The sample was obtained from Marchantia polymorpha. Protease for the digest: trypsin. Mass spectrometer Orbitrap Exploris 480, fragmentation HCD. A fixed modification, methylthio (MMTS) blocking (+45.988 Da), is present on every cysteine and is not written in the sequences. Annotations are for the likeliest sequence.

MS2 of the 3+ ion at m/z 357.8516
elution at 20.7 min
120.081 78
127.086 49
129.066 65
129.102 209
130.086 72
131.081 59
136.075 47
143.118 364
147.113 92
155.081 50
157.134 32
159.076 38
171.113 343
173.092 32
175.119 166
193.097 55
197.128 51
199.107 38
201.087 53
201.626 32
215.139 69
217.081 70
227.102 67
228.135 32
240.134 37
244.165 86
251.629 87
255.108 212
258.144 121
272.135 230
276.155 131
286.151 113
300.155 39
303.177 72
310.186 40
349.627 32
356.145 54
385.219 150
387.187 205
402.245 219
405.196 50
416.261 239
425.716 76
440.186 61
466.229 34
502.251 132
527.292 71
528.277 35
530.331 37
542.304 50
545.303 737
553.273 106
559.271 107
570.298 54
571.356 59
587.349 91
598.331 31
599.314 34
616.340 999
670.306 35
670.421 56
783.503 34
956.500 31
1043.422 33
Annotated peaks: {"147.11": "y(1) +K", "276.16": "y(2) +E", "405.20": "y(3) +E", "502.25": "y(4) +P", "251.63": "y(4) 2+", "559.27": "y(5) +G", "272.14": "b(2) +DR", "385.22": "b(3) +L", "570.30": "b(5) +QG", "129.10": "y(1)-H2O", "130.09": "y(1)-NH3", "258.14": "y(2)-H2O", "387.19": "y(3)-H2O", "670.31": "y(6)-NH3", "255.11": "b(2)-NH3", "553.27": "b(5)-NH3", "542.30": "a(5)", "356.15": "internal PEE"}
Top candidate: DRLQGPEEK (confidence 0.99)
Theoretical neutral mass: 1070.5356 Da
Backbone bonds with an ion: 7 of 8
Order taken from the database: D1-R2